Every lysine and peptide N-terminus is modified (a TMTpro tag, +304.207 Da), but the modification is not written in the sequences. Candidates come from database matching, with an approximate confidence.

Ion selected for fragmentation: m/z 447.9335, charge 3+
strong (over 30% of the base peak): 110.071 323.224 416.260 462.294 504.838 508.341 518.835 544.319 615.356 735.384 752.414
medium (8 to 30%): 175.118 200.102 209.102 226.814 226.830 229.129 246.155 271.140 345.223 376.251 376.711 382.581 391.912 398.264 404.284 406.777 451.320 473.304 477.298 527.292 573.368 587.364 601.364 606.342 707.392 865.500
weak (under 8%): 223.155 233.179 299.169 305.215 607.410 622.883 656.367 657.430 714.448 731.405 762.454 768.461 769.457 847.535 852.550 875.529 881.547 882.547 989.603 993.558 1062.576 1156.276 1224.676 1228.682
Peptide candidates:
  ATEEVGK: 90%
PTMs: only the fixed ones
Molecular formula: C46[13C]14H102N10[15N]4O19
Calculated mass: 1340.7797 Da
Precursor error: -0.7 ppm
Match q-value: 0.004
Protein match: Biopolymer transporter ExbD (B9G79_15935, A0A1Z3NBU7)
Protein positions: 87-93
Organism: Bdellovibrio bacteriovorus
Observed mass: 1340.779 Da
Ion assignments: 246.16 y4^3+, 305.22 cleaved tag, 376.25 b1, 451.32 y1, 477.30 b2, 508.34 y2, 606.34 b3, 607.41 y3, 707.39 a4, 735.38 b4, 865.50 y5

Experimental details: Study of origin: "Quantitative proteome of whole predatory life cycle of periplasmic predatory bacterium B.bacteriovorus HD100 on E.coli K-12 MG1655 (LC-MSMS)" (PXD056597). The biological source of the sample is Bdellovibrio bacteriovorus HD100. Protein cleavage by trypsin. The mass spectrometer used for acquisition was Orbitrap Fusion Lumos.